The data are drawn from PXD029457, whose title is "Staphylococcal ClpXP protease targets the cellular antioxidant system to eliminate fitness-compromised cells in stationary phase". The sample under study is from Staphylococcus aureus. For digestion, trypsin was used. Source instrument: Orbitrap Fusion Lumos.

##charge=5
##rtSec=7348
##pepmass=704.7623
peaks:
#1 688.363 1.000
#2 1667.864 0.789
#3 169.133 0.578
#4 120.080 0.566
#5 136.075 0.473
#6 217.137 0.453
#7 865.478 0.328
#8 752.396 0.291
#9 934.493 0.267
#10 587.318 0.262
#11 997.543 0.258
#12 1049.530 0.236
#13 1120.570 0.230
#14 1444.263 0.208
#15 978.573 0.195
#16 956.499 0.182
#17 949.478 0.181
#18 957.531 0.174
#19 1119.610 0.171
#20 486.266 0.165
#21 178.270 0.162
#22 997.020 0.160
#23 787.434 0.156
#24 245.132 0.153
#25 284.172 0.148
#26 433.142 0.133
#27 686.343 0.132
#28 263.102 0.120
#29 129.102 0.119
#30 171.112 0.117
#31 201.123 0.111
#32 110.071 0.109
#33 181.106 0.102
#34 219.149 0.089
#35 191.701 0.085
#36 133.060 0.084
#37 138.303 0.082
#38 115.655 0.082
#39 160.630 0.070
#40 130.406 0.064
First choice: LMVDMAHIAGLVAAGLHPNPVEYADFVTTTTHK
ID confidence: probable
Chemical formula: C158H247N41O46S2
Calculated monoisotopic mass: 3518.7690 Da
Error: +1.7 ppm
Matched intensity: 52%
Organism: Staphylococcus aureus
Assignments: 688.363 = y6; 120.080 = F immonium; 136.075 = Y immonium; 217.137 = a2; 934.493 = y8; 587.318 = y5; 1049.530 = y9; 1120.570 = y10; 956.499 = b19^2; 486.266 = y4; 787.434 = y7; 245.132 = b2; 284.172 = y2; 263.102 = internal-DF; 129.102 = y1-H2O; 171.112 = internal-GL; 201.123 = internal-VT; 110.071 = H immonium